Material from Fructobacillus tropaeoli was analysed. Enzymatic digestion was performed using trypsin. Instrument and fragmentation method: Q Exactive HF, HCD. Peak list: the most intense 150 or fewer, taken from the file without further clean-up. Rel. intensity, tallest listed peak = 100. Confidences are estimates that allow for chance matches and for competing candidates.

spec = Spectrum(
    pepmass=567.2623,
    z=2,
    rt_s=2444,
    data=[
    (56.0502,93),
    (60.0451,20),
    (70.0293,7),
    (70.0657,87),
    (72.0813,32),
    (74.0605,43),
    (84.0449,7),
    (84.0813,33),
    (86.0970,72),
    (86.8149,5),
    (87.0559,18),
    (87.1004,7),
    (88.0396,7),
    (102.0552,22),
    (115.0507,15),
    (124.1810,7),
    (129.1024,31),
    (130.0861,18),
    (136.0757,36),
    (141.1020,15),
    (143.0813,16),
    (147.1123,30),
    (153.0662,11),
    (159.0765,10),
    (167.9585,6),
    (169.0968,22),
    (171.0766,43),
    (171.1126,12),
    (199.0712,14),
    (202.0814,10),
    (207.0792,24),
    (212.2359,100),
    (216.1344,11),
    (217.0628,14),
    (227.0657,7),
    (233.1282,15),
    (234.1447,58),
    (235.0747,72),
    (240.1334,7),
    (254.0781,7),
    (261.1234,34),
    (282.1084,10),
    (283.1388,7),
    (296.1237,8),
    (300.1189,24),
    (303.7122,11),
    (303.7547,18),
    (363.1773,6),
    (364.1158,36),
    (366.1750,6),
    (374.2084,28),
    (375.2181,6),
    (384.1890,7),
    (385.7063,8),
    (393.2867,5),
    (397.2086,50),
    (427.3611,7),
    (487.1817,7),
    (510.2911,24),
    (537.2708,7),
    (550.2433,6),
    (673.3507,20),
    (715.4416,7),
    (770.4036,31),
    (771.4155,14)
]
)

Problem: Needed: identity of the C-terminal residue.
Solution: Residue: lysine (K).

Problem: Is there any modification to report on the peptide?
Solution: Yes. Modification entry: oxidation on M1.

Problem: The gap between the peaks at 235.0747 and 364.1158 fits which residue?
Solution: The residue mass of glutamate (E) is 129.0426, which matches the gap of 129.0411.

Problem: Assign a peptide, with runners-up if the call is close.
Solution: M(ox)SEPYLYSK (secure, 99%)

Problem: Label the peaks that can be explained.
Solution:
147.1123,y1+
234.1447,y2+
397.2086,y3+
510.2911,y4+
673.3507,y5+
770.4036,y6+
385.7063,y6++
235.0747,b2+
364.1158,b3+
129.1024,y1-H2O+
130.0861,y1-NH3+
216.1344,y2-H2O+
171.0766,b2-CH4SO+
217.0628,b2-H2O+
300.1189,b3-CH4SO+
207.0792,a2+
233.1282,int. PY-CO
261.1234,int. PY
374.2084,int. PYL
537.2708,int. PYLY
60.0451,Imm-S
70.0657,Imm-P
84.0449,Imm-E-H2O
84.0813,Imm-K-NH3
86.0970,Imm-L/I
102.0552,Imm-E
136.0757,Imm-Y
87.1004,Imm-L/I isotope